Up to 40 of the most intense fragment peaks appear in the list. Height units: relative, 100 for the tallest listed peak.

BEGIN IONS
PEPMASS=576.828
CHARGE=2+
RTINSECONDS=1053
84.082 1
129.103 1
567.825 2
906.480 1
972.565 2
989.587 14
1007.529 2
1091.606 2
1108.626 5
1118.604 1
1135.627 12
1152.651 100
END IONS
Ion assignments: y7-NH3 at 906.48, y8-NH3 at 1007.53, prec-H2O++ at 567.83, prec at 1152.65, immonium K-NH3 at 84.08
Call: KTNLRRTTY
P(correct): 60%
Precursor neutral mass: 1151.641 Da

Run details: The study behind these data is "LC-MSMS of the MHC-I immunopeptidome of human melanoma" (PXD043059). The material is from Homo sapiens. Sample details: extract: MHC class I immunoprecipitated peptides. The samples were not digested with a protease. Instrument | orbitrap.